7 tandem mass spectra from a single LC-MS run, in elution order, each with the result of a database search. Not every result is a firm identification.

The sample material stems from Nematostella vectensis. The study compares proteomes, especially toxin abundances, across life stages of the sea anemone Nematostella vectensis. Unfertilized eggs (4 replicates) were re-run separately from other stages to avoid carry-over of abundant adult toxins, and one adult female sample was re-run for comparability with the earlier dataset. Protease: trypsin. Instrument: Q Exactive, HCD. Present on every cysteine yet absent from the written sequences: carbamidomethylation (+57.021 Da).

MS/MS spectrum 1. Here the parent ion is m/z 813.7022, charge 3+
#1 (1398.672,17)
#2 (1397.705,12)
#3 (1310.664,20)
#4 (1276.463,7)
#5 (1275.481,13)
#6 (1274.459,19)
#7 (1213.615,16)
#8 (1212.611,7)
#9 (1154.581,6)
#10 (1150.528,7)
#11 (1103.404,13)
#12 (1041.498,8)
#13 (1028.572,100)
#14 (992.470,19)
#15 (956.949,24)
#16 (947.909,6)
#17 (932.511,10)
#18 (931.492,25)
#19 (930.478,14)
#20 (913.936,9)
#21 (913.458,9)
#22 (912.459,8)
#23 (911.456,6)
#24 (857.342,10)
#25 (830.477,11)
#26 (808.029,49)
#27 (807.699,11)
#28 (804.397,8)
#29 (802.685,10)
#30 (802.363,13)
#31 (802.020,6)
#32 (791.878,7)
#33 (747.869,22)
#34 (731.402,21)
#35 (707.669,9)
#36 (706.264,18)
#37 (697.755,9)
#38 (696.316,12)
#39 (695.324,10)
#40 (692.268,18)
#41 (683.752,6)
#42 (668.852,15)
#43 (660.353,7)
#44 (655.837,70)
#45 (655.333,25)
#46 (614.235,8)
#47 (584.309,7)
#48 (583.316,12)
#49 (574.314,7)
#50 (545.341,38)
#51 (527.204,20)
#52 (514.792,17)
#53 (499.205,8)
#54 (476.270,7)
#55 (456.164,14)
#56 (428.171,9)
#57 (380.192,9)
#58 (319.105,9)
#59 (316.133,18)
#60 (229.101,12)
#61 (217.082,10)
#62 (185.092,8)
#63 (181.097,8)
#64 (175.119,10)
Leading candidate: CGTHASGWMDGNHPTVADGIVTR 75%
Annotation: y10 at 1028.57; precursor-NH3^3 at 808.03; y5 at 545.34; y18^2 at 956.95; y7 at 731.40; b5 at 527.20; y19^2 at 992.47; b12 at 1274.46; b13^2 at 706.26; y10^2 at 514.79; y13^2 at 668.85; b4 at 456.16; b10 at 1103.40; y11^2 at 583.32; precursor-H2O^3 at 807.70; y8 at 830.48; b8 at 857.34; y1 at 175.12; b13-NH3^2 at 697.76; y20^3 at 707.67; a4 at 428.17; b3 at 319.11; b6 at 614.24; a5 at 499.21; y15^2 at 791.88; y11-H2O^2 at 574.31

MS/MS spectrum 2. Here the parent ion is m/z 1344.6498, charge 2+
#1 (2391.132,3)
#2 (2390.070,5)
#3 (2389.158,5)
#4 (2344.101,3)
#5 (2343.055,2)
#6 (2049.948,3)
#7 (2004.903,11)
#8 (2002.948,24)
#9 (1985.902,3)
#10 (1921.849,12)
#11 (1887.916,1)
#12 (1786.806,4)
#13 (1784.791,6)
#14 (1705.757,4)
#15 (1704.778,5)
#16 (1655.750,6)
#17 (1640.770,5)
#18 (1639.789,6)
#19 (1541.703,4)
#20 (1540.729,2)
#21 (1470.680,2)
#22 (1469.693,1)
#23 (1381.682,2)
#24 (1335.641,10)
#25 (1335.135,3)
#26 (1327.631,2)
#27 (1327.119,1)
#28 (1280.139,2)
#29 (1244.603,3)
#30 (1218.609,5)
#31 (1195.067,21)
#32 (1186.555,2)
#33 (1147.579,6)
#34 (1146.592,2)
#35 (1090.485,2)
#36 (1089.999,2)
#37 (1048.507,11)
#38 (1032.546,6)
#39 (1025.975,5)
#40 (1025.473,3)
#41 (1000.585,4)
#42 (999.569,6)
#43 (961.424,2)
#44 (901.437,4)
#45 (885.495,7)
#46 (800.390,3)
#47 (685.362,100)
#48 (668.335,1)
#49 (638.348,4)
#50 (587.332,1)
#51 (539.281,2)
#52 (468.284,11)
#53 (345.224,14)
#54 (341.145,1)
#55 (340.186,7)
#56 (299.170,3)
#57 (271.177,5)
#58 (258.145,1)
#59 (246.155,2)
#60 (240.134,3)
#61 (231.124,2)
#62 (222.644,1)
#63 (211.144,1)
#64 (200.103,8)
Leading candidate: GAAVPLEKHENCYAVFTDPQDVAR picked at isotope +1 99%
Mods: only the fixed ones; Molecular formula: C117H179N33O38S; Calculated mass: 2686.2809 Da; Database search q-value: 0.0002; Species: Nematostella vectensis; Order not shown by the fragments: G1-A3, P5-L6, P19-D21, A23-R24
Annotation: y6 at 685.36; b18 at 2002.95; y20^2 at 1195.07; y3 at 345.22; y16 at 1921.85; internal-PLEK at 468.28; y9 at 1048.51; precursor-NH3^2 at 1335.64; b3 at 200.10; b9-H2O at 885.50; internal-PLE at 340.19; b15 at 1639.79; b10 at 1032.55; y15 at 1784.79; y14 at 1655.75; y10 at 1147.58; y11 at 1218.61; y17^2+i at 1025.98; a4 at 271.18; y8 at 901.44; y13 at 1541.70; b7 at 638.35; y7 at 800.39; precursor-H2O^2 at 1335.14; y17^2 at 1025.47; b4 at 299.17; b18-NH3 at 1985.90; y17 at 2049.95; internal-EK-H2O at 240.13; y21^2 at 1244.60; y20-NH3^2 at 1186.56; y2 at 246.16; b14 at 1540.73; b11 at 1146.59; y18^2 at 1090.00; y12 at 1381.68; y16^2 at 961.42; b21 at 2343.06; b13 at 1469.69; internal-DPQ at 341.15; internal-PL at 211.14; internal-EK at 258.15; b17 at 1887.92; y6-NH3 at 668.34

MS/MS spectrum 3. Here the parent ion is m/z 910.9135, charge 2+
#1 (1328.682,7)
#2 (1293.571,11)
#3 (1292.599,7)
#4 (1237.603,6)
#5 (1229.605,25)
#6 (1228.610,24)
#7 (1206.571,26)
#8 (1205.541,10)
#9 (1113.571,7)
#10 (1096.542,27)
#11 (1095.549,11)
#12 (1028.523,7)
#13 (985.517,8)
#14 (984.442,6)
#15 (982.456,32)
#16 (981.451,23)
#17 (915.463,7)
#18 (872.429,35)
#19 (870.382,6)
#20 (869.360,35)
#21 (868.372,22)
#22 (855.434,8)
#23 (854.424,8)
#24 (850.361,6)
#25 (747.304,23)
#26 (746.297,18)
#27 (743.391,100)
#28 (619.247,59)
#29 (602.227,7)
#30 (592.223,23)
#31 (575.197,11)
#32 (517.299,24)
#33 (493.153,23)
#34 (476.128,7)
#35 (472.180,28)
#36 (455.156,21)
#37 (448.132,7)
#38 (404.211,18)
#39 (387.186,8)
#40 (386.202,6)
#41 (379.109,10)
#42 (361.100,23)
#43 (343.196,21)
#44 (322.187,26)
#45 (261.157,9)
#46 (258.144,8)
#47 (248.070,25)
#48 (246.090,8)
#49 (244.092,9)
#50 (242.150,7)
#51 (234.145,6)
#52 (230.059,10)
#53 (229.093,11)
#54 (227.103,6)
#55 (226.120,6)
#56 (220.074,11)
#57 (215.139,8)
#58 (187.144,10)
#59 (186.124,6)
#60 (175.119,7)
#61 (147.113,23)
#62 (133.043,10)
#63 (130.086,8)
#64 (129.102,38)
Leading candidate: CSMNVDQLEPELQEK picked at isotope +1 99%
Mods: only the fixed ones; Molecular formula: C74H122N20O29S2; Calculated mass: 1818.8128 Da; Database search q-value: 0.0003; Species: Nematostella vectensis; Order not shown by the fragments: C1-S2, P10-E11, Q13-E14
Annotation: y6 at 743.39; y1-H2O at 129.10; y7 at 872.43; y9-NH3 at 1096.54; y10+i at 1229.61; b2 at 248.07; y10 at 1228.61; y4 at 517.30; b3-H2O at 361.10; b5 at 592.22; y1 at 147.11; b4 at 493.15; y3 at 404.21; b5-NH3 at 575.20; a2 at 220.07; y9-H2O at 1095.55; a1 at 133.04; b3 at 379.11; b2-H2O at 230.06; internal-DQ at 244.09; y7-H2O+i at 855.43; y8 at 985.52; y1-NH3 at 130.09; y7-H2O at 854.42; internal-MN at 246.09; y3-NH3 at 387.19; y2-H2O at 258.14; y9 at 1113.57; b4-NH3 at 476.13; internal-QL at 242.15; internal-EP at 227.10; y3-H2O at 386.20

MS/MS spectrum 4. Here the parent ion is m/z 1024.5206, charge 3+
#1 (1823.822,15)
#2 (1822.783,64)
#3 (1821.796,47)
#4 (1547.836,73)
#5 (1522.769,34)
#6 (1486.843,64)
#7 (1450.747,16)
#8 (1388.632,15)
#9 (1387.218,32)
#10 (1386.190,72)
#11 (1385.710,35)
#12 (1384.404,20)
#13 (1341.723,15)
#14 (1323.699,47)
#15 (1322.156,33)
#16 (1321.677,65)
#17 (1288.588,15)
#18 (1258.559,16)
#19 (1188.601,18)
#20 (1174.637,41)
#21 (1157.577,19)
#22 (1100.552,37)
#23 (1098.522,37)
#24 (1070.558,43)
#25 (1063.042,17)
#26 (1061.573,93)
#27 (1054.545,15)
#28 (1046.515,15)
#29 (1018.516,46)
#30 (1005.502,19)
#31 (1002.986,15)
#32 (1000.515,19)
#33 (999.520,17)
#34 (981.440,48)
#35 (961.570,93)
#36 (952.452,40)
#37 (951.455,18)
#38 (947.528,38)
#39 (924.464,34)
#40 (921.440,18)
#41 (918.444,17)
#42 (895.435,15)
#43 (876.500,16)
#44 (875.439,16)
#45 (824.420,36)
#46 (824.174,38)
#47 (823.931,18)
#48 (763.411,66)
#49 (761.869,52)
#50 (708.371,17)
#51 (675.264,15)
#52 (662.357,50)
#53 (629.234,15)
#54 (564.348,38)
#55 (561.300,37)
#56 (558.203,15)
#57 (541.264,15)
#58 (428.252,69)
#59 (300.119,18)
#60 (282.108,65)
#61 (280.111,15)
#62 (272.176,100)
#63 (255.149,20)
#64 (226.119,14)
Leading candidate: WIKDNVDASLHDQPEFINAITTCILR picked at isotope +2 85%
Mods: only the fixed ones; Molecular formula: C136H213N37O42S; Calculated mass: 3068.5390 Da; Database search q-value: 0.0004; Species: Nematostella vectensis; Order not shown by the fragments: W1-I2, K3-V6, D7-Q13, E15-I17, T22-R26
Annotation: a2 at 272.18; y9 at 1061.57; y13 at 1547.84; y6 at 763.41; b13^2 at 761.87; y5 at 662.36; y8 at 947.53; y24^2 at 1385.71; b8-H2O at 924.46; y20^2 at 1157.58; y12 at 1450.75; y7 at 876.50

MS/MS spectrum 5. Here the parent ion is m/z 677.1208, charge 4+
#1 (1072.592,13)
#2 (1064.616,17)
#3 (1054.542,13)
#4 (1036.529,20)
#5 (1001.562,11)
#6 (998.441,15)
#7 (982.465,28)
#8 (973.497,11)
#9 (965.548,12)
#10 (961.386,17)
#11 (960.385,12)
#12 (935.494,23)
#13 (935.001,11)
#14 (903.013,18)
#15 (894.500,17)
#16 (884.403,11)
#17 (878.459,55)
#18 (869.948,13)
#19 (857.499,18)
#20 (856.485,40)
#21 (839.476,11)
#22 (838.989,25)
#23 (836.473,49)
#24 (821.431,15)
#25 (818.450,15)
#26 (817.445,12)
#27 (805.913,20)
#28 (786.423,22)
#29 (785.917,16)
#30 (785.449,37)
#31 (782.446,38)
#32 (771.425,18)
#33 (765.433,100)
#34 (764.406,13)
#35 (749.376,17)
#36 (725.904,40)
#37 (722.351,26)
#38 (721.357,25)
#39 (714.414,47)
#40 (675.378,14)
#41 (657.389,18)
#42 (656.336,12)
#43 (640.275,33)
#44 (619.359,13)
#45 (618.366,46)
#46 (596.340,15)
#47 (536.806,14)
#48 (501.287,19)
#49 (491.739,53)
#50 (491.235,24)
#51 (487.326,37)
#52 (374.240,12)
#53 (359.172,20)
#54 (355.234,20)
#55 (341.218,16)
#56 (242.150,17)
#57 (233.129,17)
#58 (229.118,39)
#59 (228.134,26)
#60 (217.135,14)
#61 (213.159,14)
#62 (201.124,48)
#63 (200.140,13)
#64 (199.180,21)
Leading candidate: LDISKDVSDKLVQEANLAFMLNIK picked at isotope +1 90%
Mods: none; Molecular formula: C120H202N30O38S; Calculated mass: 2703.4517 Da; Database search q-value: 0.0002; Species: Nematostella vectensis; Order not shown by the fragments: L1-D2, I3-V7, S8-D9, K10-E14, N22-K24
Annotation: y6 at 765.43; b16^2 at 878.46; y7 at 836.47; a2 at 201.12; y5 at 618.37; b2 at 229.12; y4 at 487.33; b17^2+i at 935.49; b14^2+i at 786.42; internal-MLN at 359.17; b7 at 771.43; y15-H2O^2 at 857.50; b14^2 at 785.92; internal-LVQ at 341.22; b15^2 at 821.43; b16-NH3^2 at 869.95; y3 at 374.24; b17^2 at 935.00; b9 at 973.50

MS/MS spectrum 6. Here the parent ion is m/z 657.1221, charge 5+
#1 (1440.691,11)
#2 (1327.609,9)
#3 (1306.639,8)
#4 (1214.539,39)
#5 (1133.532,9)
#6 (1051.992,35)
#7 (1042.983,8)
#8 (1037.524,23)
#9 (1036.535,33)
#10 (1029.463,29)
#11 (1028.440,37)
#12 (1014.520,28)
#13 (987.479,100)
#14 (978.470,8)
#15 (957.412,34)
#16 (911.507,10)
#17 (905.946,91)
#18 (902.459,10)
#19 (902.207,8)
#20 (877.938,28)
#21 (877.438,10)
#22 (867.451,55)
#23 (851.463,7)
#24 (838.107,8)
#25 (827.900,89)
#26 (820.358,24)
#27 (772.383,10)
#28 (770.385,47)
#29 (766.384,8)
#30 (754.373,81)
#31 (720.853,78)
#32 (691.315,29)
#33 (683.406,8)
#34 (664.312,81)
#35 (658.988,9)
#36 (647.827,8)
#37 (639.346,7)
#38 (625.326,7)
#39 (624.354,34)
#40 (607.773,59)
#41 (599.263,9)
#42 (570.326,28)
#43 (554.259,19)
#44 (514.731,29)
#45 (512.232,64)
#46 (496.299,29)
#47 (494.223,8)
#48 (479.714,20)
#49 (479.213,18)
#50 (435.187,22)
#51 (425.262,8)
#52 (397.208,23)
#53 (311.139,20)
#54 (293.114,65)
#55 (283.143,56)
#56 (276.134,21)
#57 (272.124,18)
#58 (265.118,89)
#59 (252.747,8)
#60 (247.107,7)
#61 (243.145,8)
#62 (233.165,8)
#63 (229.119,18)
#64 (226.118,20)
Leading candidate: NKPGLEDLFYEYGVDVLLWAHEHSYER picked at isotope +2 99%
Mods: none; Molecular formula: C152H215N37O45; Calculated mass: 3278.5673 Da; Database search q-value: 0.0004; Species: Nematostella vectensis; Order not shown by the fragments: N1-K2, P3-E6, S24-R27
Annotation: y16^2 at 987.48; y15^2 at 905.95; y13^2 at 827.90; internal-YE-CO at 265.12; y10^2 at 664.31; b7 at 754.37; y11^2 at 720.85; internal-YE at 293.11; internal-PGLED at 512.23; y9^2 at 607.77; internal-FY-CO at 283.14; b8 at 867.45; y12^2 at 770.39; y9 at 1214.54; y8 at 1028.44; y17^2 at 1051.99; y7 at 957.41; y5 at 691.32; y8^2 at 514.73; y14^2+i at 877.94; b9 at 1014.52; y6 at 820.36; internal-PGLE at 397.21; internal-YGVD at 435.19; internal-FY at 311.14; b2-NH3 at 226.12; y7^2+i at 479.71; y4 at 554.26; y7^2 at 479.21; internal-DL at 229.12; internal-GVD at 272.12; y11 at 1440.69; y14^2 at 877.44; y9-NH3^2 at 599.26; y18^2 at 1133.53; y10 at 1327.61; b2 at 243.15; b11 at 1306.64; y17-H2O^2 at 1042.98; y16-H2O^2 at 978.47; b6 at 639.35

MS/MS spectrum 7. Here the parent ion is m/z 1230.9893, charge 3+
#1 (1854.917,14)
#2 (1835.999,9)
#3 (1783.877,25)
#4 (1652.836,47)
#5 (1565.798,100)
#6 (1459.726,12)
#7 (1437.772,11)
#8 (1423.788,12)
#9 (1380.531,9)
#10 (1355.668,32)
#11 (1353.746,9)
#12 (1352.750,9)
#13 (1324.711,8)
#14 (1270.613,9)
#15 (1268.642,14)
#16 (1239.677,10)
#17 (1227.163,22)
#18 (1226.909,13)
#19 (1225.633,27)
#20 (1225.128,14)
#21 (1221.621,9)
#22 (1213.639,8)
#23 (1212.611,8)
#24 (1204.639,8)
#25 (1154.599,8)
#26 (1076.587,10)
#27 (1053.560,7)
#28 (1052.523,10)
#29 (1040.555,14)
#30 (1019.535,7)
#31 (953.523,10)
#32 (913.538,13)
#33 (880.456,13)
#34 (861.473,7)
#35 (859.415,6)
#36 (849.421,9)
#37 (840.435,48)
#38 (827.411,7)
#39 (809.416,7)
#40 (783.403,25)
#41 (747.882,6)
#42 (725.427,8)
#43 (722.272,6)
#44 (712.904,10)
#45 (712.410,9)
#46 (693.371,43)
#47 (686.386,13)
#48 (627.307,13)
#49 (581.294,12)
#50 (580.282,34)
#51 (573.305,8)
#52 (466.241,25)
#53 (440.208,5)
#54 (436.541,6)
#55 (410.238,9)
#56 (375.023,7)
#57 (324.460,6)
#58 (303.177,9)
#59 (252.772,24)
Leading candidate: KVPALQYLYYLAQIGIAMSPLSNNSLFLNYQR picked at isotope +2 95%
Mods: none; Molecular formula: C172H266N42O46S; Calculated mass: 3687.9487 Da; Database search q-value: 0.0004; Species: Nematostella vectensis; Order not shown by the fragments: K1-L8, Q13-G15, P20-L21, Q31-R32
Annotation: y13 at 1565.80; y6 at 840.44; y14 at 1652.84; y5 at 693.37; y4 at 580.28; y11 at 1355.67; y22^2 at 1225.63; y15 at 1783.88; y13^2 at 783.40; y3 at 466.24; y16 at 1854.92; y10 at 1268.64; y8 at 1040.56; b8 at 913.54; internal-PALQYL at 686.39; b12 at 1423.79; b10 at 1239.68; y7 at 953.52; b11+i at 1353.75; internal-PALQ at 410.24; b12^2 at 712.41; y2 at 303.18; b11 at 1352.75; y9 at 1154.60; internal-PALQY at 573.31; b15^2 at 861.47; b19-H2O^2 at 1053.56